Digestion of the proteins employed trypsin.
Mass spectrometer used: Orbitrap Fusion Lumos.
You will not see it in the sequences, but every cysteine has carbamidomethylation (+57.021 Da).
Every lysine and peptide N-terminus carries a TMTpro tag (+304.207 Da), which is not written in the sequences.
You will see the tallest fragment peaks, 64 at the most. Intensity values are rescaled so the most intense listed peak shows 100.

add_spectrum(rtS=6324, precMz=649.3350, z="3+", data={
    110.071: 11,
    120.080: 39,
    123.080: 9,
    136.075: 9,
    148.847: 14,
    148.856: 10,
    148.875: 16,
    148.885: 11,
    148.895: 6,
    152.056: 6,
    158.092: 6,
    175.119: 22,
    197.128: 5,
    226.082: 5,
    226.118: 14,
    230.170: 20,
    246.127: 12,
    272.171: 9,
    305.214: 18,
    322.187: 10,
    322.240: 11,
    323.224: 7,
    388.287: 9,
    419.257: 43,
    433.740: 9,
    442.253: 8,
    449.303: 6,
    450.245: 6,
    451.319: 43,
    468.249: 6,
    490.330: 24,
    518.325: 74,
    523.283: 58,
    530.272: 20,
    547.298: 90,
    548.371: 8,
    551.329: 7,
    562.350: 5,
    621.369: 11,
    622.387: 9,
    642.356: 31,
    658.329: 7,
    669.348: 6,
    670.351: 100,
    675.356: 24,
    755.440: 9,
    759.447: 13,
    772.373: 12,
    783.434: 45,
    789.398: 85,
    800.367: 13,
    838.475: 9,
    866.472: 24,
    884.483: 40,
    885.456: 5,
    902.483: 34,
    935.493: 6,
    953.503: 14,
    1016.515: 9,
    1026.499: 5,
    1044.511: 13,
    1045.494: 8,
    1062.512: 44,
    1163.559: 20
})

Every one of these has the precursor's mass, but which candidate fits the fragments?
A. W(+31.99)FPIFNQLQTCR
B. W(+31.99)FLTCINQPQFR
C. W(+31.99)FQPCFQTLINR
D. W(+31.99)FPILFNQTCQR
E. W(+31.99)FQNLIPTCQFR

It's B: W(+31.99)FLTCINQPQFR. Number of matched b and y ions: 3 for A, 14 for B, 3 for C, 3 for D and 5 for E.

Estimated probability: 90%
Fragment annotation:
imm F 120.080
y1-17 158.092
y1 175.119
int(QP) 226.118
tag ion 305.214
y2 322.187
y3 450.245
b1 523.283
y4-17 530.272
y4 547.298
a2 642.356
y5-17 658.329
b2 670.351
y5 675.356
a3 755.440
y6-17 772.373
b3 783.434
y6 789.398
b4-18 866.472
b4 884.483
y7-17 885.456
y7 902.483
a5 1016.515
b5-18 1026.499
b5 1044.511
y8-17 1045.494
y8 1062.512
y9 1163.559